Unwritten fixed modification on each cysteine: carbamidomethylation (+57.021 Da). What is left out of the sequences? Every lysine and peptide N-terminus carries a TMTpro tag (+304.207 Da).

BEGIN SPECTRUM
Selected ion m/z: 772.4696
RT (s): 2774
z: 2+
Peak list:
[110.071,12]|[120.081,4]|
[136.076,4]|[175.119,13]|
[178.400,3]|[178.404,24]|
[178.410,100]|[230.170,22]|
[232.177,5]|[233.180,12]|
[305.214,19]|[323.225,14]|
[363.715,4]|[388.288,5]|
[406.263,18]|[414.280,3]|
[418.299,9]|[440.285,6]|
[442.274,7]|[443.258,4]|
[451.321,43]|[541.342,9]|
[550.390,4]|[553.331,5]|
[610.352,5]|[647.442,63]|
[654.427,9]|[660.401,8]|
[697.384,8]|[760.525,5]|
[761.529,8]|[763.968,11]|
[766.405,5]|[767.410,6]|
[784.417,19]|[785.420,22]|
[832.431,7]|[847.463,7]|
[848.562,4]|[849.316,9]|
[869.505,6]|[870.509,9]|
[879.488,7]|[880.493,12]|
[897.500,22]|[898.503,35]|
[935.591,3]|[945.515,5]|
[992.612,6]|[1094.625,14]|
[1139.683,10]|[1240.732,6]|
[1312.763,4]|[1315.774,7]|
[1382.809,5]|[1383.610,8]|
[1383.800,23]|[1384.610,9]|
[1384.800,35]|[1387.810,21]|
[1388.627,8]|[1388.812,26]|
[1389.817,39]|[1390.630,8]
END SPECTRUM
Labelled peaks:
y3	647.442
y1	451.321
b6	897.500
tag ion	305.214
b5	784.417
b1	406.263
b4	697.384
b6-H2O	879.488
a6	869.505
b5-H2O	766.405
b2	553.331
b3	610.352
y4	760.525
immonium F	120.081
y2	550.390
Best candidate: TFGSSLPVK (firm, 99%)
Modified residues: only the fixed ones
Elemental formula: C59[13C]14H120N12[15N]4O19
Calculated mass: 1542.9267 Da
Explained intensity: 27%
Cleavages seen: 8 of 8
Species: Homo sapiens
Stretches of unproven order: none

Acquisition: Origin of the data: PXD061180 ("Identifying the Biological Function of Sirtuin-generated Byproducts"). Species: Homo sapiens. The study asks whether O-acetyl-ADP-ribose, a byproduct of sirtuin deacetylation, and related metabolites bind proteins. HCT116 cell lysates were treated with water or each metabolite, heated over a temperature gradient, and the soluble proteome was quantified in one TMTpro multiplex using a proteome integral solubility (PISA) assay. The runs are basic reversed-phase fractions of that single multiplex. Conditions of this sample: strain: HCT116; material: cell lysate; extract: soluble fraction after 48-58 °C heat gradient; multiplexed treatments: water control, O-acetyl-ADP-ribose, ADP-ribose, nicotinamide, NAD, AMP (1 mM each). Proteolysis: trypsin. Fragmentation by HCD; spectra measured on Orbitrap Fusion Lumos.